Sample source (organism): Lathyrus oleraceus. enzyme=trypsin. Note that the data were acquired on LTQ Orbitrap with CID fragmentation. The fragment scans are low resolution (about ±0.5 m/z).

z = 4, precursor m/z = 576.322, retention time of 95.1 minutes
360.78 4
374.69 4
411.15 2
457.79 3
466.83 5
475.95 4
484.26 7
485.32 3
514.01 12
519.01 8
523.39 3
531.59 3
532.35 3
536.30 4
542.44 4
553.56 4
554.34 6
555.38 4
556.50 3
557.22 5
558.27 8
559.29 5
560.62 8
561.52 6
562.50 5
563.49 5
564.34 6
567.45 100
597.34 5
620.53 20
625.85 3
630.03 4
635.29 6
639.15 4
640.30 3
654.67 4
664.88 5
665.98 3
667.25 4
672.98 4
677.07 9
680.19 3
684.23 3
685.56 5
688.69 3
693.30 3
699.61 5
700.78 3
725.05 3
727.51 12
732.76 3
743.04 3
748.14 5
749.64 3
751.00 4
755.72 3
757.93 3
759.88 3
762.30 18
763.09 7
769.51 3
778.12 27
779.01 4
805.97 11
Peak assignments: 514.01 is y8^2, 620.53 is y10^2, 677.07 is y11^2, 727.51 is y12^2, 778.12 is y13^2, 519.01 is y13^3, 635.29 is b5
ID: LRDSYITTLNVFQAYTLKR (confidence 0.99)
Calculated mass: 2301.2481 Da | Cleavages seen: 6 of 18 | Neutral mass: 2301.259 Da | Stretches of unproven order: L1-Y5, N10-V11, F12-R19